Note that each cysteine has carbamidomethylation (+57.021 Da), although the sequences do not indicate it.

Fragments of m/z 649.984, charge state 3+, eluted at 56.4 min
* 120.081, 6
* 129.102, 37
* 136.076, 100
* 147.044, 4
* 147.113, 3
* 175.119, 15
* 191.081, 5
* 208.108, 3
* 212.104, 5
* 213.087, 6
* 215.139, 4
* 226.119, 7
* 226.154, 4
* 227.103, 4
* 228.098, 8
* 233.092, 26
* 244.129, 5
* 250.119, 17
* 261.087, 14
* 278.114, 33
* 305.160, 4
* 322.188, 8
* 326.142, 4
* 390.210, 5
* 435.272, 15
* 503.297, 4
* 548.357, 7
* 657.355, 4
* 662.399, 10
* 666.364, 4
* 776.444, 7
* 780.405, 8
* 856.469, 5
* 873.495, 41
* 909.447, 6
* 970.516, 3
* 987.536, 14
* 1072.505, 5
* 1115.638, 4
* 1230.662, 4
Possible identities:
* YNYNYDKNPNNIIFR, 99%
Modifications: none | Chemical formula: C89H126N24O26 | Monoisotopic mass: 1946.9275 Da | Matched intensity: 67% | Backbone bonds with an ion: 11 of 14 | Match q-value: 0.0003 | Protein's organism: Treponema denticola | Measured neutral mass: 1946.930 Da | Order taken from the database: Y1-N2, Y3-Y5
Identified fragments: 120.081 -> immonium F, 136.076 -> immonium Y, 175.119 -> y1, 212.104 -> internal NP, 244.129 -> internal DK, 250.119 -> a2, 261.087 -> b2-NH3, 278.114 -> b2, 305.160 -> y2-NH3, 322.188 -> y2, 435.272 -> y3, 548.357 -> y4, 662.399 -> y5, 776.444 -> y6, 856.469 -> y7-NH3, 873.495 -> y7, 970.516 -> y8-NH3, 987.536 -> y8, 1115.638 -> y9, 1230.662 -> y10

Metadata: Biological source: Treponema denticola ATCC 35405. The digestion used trypsin. Note that the data were acquired on Q Exactive with HCD fragmentation.